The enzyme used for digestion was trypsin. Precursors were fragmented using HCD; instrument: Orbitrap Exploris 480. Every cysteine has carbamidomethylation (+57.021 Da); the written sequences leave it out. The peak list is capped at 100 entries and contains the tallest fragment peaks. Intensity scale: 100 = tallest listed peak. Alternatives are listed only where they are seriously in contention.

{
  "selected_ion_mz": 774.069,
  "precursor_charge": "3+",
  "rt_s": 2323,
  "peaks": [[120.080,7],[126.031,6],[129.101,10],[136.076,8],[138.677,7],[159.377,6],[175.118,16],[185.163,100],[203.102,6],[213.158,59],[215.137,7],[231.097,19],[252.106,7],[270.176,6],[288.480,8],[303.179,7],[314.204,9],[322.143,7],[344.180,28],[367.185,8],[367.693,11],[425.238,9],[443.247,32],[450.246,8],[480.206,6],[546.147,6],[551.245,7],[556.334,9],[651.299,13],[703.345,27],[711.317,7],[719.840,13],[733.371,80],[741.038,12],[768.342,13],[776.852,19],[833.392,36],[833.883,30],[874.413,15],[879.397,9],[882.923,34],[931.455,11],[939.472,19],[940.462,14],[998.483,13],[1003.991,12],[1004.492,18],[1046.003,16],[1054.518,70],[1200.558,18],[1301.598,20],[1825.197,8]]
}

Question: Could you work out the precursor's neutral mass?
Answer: 2319.185 Da, i.e. (m/z − 1.00728) × 3.

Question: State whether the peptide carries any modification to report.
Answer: No modification to report.

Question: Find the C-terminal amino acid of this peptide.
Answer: Arginine (R).

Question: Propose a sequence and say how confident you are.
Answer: VITELVINHTSDQHPWFQR [confident, 99%]

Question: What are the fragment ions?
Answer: 185.163 a2 | 733.371 y5 | 1054.518 y17(2+) | 213.158 b2 | 833.392 y13(2+) | 882.923 y14(2+) | 443.247 b4 | 344.180 int(ITE) | 703.345 y17(3+) | 1301.598 y10 | 939.472 y15(2+) | 776.852 y12(2+) | 231.097 int(TE) | 1200.558 y9 | 1004.492 y16(2+) 13C | 1046.003 y17-NH3(2+) | 175.118 y1 | 874.413 y14-NH3(2+) | 651.299 y10(2+) | 768.342 y12-NH3(2+) | 998.483 y7 | 719.840 y11(2+) | 1003.991 y16(2+) | 741.038 y18(3+) | 314.204 b3 | 556.334 b5 | 425.238 b4-H2O | 450.246 y3 | 215.137 int(IT) | 120.080 Imm-F | 252.106 int(NH) | 303.179 y2 | 711.317 y11-NH3(2+) | 203.102 int(TE-CO)